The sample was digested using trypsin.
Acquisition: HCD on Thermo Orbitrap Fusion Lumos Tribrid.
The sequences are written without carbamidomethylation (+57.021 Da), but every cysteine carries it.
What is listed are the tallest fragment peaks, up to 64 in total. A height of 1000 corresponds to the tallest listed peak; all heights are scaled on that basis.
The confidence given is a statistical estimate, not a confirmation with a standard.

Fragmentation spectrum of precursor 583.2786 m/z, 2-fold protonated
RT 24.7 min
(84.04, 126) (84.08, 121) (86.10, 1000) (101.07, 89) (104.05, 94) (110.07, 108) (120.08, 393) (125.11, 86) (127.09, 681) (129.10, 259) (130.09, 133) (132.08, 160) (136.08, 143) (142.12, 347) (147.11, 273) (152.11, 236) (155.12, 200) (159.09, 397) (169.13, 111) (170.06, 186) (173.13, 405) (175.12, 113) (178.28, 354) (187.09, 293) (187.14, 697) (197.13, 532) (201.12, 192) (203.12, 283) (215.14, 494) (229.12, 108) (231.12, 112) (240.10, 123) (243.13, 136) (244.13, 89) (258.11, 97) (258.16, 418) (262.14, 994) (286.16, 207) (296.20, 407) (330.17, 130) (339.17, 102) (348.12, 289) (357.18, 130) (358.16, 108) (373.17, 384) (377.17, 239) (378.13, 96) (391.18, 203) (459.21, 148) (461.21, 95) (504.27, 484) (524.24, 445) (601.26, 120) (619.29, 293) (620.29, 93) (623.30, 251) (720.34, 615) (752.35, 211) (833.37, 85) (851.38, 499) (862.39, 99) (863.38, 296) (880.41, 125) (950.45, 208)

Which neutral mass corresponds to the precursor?
Mass (neutral) 1164.543 Da, computed as (m/z − 1.00728) × 2.

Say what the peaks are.
y2	262.14
y4	524.24
a2	258.16
imm W	159.09
imm F	120.08
y7-NH3	863.38
y1	147.11
y1-H2O	129.10
y5	623.30
y3	377.17
y6	752.35
b2	286.16
y1-NH3	130.09
internal QEV	357.18
imm E-H2O	84.04
y7	880.41
imm K-NH3	84.08
internal QEV-H2O	339.17
y7-H2O	862.39
internal FDD	378.13
imm Q	101.07
y2-H2O	244.13

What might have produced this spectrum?
VWQEVFDDK
Match confidence: 99%

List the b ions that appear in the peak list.
b2.

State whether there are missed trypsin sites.
None present.

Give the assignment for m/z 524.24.
The m/z 524.24 peak is y4, meaning the last 4 residues (FDDK), charge 1+.